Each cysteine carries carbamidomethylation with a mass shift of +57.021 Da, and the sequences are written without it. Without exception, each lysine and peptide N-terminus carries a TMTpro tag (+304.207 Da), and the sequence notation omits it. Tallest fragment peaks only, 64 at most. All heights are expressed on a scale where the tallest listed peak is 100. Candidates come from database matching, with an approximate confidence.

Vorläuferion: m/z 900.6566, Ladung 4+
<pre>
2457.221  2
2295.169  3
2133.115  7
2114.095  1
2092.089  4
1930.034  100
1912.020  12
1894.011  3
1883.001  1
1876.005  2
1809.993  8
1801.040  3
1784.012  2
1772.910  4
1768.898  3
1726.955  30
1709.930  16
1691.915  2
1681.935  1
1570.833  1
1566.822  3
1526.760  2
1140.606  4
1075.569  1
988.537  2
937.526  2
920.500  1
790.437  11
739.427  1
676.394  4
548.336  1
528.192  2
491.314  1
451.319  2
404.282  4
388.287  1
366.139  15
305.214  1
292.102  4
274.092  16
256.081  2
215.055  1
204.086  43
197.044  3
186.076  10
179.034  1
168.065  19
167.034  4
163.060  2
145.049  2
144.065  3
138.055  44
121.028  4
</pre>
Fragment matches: y1 at 451.319, y4 at 739.427, y6 at 937.526, b1 at 404.282, b2 at 491.314, b3 at 548.336, b4 at 676.394, b5 at 790.437, b7 at 988.537, b8 at 1075.569, y6-NH3 at 920.500, ox HexNAc fragment at 138.055, ox HexNAc fragment at 144.065, ox HexNAc-2H2O at 168.065, ox HexNAc-H2O at 186.076, ox HexNAc at 204.086, ox NeuAc-H2O at 274.092, ox NeuAc at 292.102, ox HexHexNAc at 366.139, ox Hex2HexNAc at 528.192, Y0 at 1726.955, Y1 at 1930.034, Y2 at 2133.115, Y3 at 2295.169, Y4 at 2457.221, cleaved tag at 305.214
Matches: {"VSGQNPTSSN(HexNAc3Hex6NeuAc1)K": "90%"}
Modifications: an N-glycan of composition HexNAc3Hex6NeuAc1 on N10; Formula: C131[13C]14H241N21[15N]4O78; Protein: Thy-1 membrane glycoprotein (Thy1, P01830); Residues: 108-118; Residues the ladder does not order: P6-T7, S9-N10

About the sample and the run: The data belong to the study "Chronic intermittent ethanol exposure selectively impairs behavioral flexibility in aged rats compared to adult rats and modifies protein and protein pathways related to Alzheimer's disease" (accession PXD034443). The sample was taken from Rattus norvegicus. Conditions of this sample: material: hippocampus; time: aged (70 weeks old at start); tmt mix: ethanol gavage and water gavage rats; fraction: 23. The protein sample was treated with trypsin for digestion. The spectra were recorded on Q Exactive HF.